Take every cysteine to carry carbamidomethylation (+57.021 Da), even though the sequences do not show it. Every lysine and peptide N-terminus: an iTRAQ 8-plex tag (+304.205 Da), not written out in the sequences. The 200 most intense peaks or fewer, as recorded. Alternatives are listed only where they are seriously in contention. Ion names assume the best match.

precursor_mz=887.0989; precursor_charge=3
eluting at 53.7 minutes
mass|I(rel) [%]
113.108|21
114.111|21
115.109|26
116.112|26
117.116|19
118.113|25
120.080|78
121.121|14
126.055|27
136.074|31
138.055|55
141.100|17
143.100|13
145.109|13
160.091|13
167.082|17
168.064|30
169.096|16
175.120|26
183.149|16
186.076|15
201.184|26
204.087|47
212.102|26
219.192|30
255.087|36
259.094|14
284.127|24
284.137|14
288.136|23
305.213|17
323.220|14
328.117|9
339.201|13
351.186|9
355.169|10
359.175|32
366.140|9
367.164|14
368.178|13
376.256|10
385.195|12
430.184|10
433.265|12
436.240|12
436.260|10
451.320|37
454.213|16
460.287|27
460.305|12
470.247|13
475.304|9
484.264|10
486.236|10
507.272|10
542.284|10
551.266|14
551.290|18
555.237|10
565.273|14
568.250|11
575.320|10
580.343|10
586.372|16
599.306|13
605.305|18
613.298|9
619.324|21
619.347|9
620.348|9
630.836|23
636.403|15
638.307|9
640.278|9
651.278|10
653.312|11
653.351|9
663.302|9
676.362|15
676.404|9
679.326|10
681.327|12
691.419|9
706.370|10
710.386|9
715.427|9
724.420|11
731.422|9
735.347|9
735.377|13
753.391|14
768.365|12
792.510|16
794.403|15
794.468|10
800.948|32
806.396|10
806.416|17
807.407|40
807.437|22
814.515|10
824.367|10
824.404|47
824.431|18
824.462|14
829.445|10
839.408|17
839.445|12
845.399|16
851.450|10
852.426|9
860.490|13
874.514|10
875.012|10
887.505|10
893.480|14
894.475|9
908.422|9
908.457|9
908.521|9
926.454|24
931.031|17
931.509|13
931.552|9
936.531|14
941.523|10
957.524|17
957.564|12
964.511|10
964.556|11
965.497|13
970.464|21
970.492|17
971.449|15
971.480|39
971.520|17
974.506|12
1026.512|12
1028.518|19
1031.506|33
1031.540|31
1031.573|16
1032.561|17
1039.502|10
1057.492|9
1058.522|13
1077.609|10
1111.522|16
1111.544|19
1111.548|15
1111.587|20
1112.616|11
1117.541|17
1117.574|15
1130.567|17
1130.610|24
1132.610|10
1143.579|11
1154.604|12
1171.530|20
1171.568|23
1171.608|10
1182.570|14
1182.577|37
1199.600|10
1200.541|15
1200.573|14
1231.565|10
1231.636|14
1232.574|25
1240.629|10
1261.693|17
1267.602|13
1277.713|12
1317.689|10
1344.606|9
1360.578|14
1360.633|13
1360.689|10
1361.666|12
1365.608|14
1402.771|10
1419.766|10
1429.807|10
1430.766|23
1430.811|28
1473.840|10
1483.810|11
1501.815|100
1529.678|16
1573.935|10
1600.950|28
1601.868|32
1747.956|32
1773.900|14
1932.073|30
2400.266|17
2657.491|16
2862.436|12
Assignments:
reporter 113.108
reporter 114.111
reporter 115.109
reporter 116.112
reporter 117.116
reporter 118.113
reporter 121.121
imm Y 136.074
y1 175.120
tag ion 305.213
b1 436.260
y4 460.287
b2 551.290
y5 575.320
y6 676.362
b4-H2O 735.377
b4 753.391
b5-H2O 806.416
y7 807.407
b5 824.404
y8 970.464
b6 971.480
b7 1028.518
b8-H2O 1111.544
y9 1117.541
b9-H2O 1182.577
b9 1200.573
y10 1231.565
y11 1360.633
Possible identities:
1. MDTTAFGTAVENFYMTDAITR - high, 99%
Monoisotopic mass: 2658.2612 Da
Share of listed intensity explained: 19%
Backbone bonds with an ion: 16 of 20
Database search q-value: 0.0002
Protein: NADH dehydrogenase [ubiquinone] iron-sulfur protein 1, mitochondrial (Ahy_B03g062966, A0A444ZVU5)
Protein's organism: Arachis hypogaea
Neutral mass: 2658.275 Da
Order not fixed by the main ion series: T8-A9, A18-T20
Probably co-isolated: GNEYASMNPNFVGCVEGALGIR, charge 3, m/z 887.10; its peaks: y6 586.372, b6 926.454, y9 974.506, b7 1057.492, b8 1171.530

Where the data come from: Source organism: Arachis hypogaea. Experimental condition: run type: fraction series; material: shell; extract: high-pH reversed-phase peptide fraction; itraq channels: mixed treatment conditions. The enzyme used for digestion was trypsin. Instrument for these spectra: TripleTOF 5600.